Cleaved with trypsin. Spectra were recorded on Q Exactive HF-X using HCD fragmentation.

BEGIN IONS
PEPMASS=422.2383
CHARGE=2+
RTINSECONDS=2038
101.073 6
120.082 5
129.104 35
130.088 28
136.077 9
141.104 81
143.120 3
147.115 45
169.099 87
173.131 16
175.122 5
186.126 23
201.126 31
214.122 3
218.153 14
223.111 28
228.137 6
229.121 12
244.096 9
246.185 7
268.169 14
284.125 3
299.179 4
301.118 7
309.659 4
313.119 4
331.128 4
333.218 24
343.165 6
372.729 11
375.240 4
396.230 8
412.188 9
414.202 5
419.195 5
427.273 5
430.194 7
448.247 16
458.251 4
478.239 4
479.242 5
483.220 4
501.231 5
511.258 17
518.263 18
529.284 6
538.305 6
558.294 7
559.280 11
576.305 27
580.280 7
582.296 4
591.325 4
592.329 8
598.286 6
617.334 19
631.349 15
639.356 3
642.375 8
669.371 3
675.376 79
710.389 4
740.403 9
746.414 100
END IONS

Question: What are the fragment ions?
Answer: 101.07 is imm. Q | 129.10 is y1-H2O | 130.09 is y1-NH3 | 141.10 is a2 | 147.12 is y1 | 169.10 is b2 | 228.14 is int VQ | 244.10 is int QD | 246.19 is y2 | 268.17 is b3 | 313.12 is int QDS-H2O | 331.13 is int QDS | 333.22 is y3 | 343.17 is int VQD | 396.23 is b4 | 414.20 is int AVQD | 448.25 is y4 | 511.26 is b5 | 558.29 is y5-H2O | 559.28 is y5-NH3 | 576.31 is y5 | 580.28 is b6-H2O | 598.29 is b6 | 675.38 is y6 | 746.41 is y7

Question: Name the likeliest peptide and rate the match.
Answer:
1. PAVQDSVK | secure